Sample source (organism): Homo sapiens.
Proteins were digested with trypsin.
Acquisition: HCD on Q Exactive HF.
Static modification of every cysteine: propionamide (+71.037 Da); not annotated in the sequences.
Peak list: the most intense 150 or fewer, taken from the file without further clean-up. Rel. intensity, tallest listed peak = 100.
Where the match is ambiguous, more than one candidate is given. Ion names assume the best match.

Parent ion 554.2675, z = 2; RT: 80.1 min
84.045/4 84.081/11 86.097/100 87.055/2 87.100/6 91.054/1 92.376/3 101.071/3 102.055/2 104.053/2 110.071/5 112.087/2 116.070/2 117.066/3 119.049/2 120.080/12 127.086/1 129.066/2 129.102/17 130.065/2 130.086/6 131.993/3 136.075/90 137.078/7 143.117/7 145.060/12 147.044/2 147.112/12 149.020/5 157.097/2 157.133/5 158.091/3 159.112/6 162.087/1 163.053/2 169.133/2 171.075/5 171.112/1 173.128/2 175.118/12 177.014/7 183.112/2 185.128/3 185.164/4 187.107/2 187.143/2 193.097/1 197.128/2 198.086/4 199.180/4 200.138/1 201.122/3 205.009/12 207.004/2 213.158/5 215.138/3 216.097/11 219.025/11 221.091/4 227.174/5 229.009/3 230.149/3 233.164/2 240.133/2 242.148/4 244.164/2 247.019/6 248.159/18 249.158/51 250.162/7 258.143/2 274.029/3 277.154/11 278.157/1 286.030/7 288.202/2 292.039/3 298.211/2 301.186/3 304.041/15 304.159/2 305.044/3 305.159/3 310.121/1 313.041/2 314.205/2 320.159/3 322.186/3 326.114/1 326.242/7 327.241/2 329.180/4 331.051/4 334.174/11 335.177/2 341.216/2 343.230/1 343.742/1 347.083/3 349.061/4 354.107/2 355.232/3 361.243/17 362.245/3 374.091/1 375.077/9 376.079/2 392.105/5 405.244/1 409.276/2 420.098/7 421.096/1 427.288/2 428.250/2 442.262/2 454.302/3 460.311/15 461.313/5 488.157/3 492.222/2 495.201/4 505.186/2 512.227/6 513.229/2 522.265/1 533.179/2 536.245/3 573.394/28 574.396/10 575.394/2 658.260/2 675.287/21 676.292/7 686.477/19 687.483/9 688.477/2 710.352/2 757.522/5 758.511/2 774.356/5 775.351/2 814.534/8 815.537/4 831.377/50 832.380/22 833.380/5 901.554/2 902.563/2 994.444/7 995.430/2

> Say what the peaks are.
L/I immonium 86.097, Y immonium 136.075, a2 249.158, y6 831.377, y6+i 832.380, y4 675.287, GV-CO internal 129.102, y1 175.118, b3 334.174, b2 277.154, Y immonium+i 137.078, a2+i 250.162, y7 994.444, y4+i 676.292, y3 512.227, L/I immonium+i 87.100, y5 774.356, y6+2i 833.380, YG internal 221.091, y3-NH3 495.201, YGV internal 320.159, y1-NH3 158.091, b3+i 335.177, y4-NH3 658.260, R-NH3 immonium 112.087, y3+i 513.229, GV internal 157.097, YG-CO internal 193.097, b2+i 278.157

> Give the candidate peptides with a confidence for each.
- LYGVYCYR, 0.99

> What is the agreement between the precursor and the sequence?
Using the theoretical m/z of 554.2682, one obtains an error of -1.3 ppm.